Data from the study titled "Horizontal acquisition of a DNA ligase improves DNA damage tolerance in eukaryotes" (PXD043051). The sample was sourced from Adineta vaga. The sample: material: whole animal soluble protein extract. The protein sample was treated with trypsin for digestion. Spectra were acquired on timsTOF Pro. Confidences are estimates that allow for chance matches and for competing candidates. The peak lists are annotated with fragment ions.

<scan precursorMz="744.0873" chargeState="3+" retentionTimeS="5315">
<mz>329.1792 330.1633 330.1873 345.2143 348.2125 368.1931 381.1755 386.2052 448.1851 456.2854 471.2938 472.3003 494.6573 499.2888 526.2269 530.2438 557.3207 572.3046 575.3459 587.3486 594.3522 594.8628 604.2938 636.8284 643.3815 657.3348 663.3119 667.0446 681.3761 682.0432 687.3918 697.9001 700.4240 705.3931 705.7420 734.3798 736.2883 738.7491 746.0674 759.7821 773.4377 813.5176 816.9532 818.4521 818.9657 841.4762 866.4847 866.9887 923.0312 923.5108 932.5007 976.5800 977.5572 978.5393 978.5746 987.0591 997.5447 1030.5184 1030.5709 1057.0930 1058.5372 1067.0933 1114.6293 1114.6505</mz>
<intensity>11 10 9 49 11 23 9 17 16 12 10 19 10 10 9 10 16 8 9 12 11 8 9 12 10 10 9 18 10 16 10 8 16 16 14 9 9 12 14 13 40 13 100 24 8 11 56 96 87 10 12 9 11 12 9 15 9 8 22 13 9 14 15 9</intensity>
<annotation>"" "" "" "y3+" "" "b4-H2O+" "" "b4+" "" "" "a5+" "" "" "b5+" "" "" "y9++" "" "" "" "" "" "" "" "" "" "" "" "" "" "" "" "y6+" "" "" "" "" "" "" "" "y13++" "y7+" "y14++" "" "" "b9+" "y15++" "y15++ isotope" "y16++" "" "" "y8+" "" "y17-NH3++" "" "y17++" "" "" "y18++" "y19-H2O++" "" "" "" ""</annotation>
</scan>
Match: VASQIVSGVLYHYLVE[Methyl]LPTK
Posterior probability: 80%